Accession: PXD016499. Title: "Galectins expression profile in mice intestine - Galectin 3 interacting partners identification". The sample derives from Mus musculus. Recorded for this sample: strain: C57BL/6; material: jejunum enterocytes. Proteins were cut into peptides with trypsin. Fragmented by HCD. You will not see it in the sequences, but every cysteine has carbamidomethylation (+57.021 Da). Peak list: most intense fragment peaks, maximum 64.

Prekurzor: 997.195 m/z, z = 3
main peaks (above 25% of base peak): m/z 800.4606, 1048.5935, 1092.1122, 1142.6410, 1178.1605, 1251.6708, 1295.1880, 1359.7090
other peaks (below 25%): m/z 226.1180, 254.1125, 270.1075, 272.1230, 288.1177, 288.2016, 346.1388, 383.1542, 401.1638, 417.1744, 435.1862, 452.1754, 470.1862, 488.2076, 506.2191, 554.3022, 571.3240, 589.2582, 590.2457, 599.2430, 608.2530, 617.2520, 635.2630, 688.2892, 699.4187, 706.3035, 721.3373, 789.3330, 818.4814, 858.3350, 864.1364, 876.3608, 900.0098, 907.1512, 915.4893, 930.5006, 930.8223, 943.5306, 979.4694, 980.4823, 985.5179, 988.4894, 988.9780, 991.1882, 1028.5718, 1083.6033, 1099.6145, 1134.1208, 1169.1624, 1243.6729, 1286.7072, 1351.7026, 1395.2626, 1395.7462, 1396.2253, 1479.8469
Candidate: EAAESFATSPLSYRPVAIALDTKGPEIR
Match probability: 99%
Molecular formula: C133H213N35O43; Calculated monoisotopic mass: 2988.5557 Da; Bonds covered: 19 of 27; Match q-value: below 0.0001; Stretches of unproven order: E1-A2, P10-L11, P15-I18, G24-E26, I27-R28
Matched peaks: 288.2016: y2+; 571.3240: y5+; 699.4187: y6+; 800.4606: y7+; 915.4893: y8+; 1028.5718: y9+; 1099.6145: y10+; 1479.8469: y14+; 818.4814: y15++; 900.0098: y16++; 943.5306: y17++; 1048.5935: y19++; 1092.1122: y20++; 1142.6410: y21++; 1178.1605: y22++; 1251.6708: y23++; 1295.1880: y24++; 1359.7090: y25++; 1395.2626: y26++; 930.5006: y26+++; 272.1230: b3+; 401.1638: b4+; 488.2076: b5+; 635.2630: b6+; 706.3035: b7+; 1351.7026: b26++; 554.3022: y5-NH3+; 1083.6033: y20-NH3++; 1134.1208: y21-NH3++; 1169.1624: y22-H2O++; 1286.7072: y24-NH3++; 254.1125: b3-H2O+; 383.1542: b4-H2O+; 470.1862: b5-H2O+; 617.2520: b6-H2O+; 688.2892: b7-H2O+; 789.3330: b8-H2O+; 876.3608: b9-H2O+; 991.1882: prec-H2O+++; 270.1075: AES-H2O internal; 288.1177: AES internal; 435.1862: AESF internal